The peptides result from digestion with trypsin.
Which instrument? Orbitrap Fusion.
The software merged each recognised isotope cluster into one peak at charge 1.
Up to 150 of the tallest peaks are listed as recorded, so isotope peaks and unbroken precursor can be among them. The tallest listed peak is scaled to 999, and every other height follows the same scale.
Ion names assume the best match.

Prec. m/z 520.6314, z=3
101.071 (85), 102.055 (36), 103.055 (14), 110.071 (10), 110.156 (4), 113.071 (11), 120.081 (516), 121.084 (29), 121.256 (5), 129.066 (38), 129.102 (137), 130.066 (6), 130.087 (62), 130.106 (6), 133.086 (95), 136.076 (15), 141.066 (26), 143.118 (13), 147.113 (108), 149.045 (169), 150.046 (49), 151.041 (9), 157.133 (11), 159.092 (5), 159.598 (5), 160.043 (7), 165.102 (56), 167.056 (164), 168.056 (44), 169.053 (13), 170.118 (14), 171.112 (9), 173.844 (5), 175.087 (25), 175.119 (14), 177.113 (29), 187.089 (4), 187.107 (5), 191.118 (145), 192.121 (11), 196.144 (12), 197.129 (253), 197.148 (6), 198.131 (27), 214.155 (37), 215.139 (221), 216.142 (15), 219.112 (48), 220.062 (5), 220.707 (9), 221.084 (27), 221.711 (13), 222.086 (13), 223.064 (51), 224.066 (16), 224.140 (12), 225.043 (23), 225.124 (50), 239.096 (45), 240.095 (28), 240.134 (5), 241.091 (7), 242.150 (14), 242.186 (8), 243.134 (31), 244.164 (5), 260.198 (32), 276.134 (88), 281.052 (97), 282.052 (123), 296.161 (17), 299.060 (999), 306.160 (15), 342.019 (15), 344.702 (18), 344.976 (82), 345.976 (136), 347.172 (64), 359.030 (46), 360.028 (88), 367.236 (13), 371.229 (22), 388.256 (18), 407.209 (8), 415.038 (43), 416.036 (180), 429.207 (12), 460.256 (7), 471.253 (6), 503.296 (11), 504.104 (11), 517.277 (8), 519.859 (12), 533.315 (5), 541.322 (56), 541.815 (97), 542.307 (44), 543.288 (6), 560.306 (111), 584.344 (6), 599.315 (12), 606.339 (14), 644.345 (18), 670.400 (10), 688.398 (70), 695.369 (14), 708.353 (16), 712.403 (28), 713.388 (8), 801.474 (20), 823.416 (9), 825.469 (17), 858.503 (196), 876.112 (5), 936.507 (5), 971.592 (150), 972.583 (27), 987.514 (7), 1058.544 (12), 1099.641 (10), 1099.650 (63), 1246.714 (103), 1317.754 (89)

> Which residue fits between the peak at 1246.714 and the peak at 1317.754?
Spacing 71.040 -> alanine (A), residue mass 71.037.

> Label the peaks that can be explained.
  101.07 imm Q
  102.06 a1
  120.08 imm F
  121.08 imm F isotope
  129.10 y1-H2O
  130.09 y1-NH3
  130.11 y1-H2O isotope
  147.11 y1
  215.14 a2
  216.14 a2 isotope
  225.12 b2-H2O
  242.19 y2-H2O
  243.13 b2
  260.20 y2
  296.16 b3-H2O
  344.70 y6++
  347.17 internal AFQ
  371.23 y3-NH3
  388.26 y3
  429.21 internal KGDQ
  460.26 internal LAFQ
  541.32 y10-H2O++
  541.82 y10-NH3++
  560.31 y5
  688.40 y6
  801.47 y7
  858.50 y8
  971.59 y9
  1099.65 y10
  1246.71 y11
  1317.75 y12

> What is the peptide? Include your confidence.
1. ELAFQLGLKGDQIK, probability 99%

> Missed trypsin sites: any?
Missed sites: 1, after K9.

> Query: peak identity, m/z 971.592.
You are looking at y9 at m/z 971.592, which corresponds to the last 9 residues (LGLKGDQIK), charge 1+.

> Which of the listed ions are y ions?
y1, y2, y3, y5, y6, y7, y8, y9, y10, y11 and y12.

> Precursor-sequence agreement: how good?
+0.3 ppm, based on a calculated m/z of 520.6312.